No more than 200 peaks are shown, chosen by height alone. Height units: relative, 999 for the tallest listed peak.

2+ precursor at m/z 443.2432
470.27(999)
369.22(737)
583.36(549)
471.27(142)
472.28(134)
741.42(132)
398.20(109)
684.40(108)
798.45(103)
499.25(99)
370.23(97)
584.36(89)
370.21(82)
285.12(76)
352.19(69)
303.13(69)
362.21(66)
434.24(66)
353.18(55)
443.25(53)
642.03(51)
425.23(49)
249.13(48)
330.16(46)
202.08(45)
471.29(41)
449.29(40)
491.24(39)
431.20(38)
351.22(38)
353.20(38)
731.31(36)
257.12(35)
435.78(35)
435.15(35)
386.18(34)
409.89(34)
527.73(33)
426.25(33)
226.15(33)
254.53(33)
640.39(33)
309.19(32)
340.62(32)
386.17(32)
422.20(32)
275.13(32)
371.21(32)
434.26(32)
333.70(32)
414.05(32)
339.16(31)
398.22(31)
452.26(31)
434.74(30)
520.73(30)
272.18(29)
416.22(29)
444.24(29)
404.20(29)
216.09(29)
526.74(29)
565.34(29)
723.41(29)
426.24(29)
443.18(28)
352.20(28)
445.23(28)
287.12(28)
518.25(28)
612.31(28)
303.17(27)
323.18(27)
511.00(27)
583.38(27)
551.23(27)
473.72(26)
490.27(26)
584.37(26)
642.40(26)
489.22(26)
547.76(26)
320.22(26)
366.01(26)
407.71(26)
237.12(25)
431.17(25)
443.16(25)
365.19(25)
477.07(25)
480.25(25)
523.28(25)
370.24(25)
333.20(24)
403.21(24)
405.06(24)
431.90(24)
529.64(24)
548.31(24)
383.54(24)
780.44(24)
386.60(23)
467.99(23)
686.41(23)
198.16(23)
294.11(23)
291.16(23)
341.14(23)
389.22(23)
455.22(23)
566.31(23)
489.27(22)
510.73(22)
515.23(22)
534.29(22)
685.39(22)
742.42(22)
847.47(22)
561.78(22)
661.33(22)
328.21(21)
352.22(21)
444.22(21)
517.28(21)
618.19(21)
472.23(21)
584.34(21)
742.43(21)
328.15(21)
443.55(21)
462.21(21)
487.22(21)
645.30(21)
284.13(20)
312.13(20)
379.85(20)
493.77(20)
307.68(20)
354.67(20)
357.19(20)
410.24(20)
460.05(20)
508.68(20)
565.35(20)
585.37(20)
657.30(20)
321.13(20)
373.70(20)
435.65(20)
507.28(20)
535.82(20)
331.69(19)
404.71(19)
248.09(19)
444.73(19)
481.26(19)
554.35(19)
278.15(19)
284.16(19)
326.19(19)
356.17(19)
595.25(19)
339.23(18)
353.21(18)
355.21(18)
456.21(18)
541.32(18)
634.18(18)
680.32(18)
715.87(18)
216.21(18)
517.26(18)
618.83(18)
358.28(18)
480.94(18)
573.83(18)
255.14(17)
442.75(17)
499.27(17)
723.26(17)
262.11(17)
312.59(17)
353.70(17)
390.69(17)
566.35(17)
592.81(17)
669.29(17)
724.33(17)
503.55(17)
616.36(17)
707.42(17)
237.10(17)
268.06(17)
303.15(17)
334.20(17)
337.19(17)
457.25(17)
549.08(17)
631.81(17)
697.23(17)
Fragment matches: 369.22 -> y3 +PPR; 470.27 -> y4 +T; 583.36 -> y5 +L; 684.40 -> y6 +T; 741.42 -> y7 +G; 798.45 -> y8 +G; 202.08 -> b3 +SGG; 303.13 -> b4 +T; 416.22 -> b5 +L; 517.26 -> b6 +T; 352.20 -> y3-NH3; 452.26 -> y4-H2O; 565.34 -> y5-H2O; 333.70 -> y6-H2O++; 723.41 -> y7-H2O; 362.21 -> y7-H2O++; 780.44 -> y8-H2O; 285.12 -> b4-H2O; 398.20 -> b5-H2O; 499.25 -> b6-H2O; 275.13 -> a4; 489.27 -> a6; 434.24 -> precursor-H2O++; 370.23 -> y3 M+1; 471.27 -> y4 M+1; 566.35 -> y5-H2O M+1; 742.43 -> y7 M+1
Proposed peptide: SGGTLTPPR
P(correct): 0.99
Other contenders: none close
PTMs: none
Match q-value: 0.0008
Protein: Laminin subunit alpha-2 (Lama2, Q60675)
Position in protein: 2563-2571
Residues the ladder does not order: P7-R9

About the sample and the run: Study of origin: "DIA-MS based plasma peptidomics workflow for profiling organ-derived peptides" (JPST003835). Species: Mus musculus. Sample details: material: pancreas; extract: endogenous peptide extract. The spectra come from peptides that were not subjected to protease digestion. Instrument for these spectra: timsTOF HT.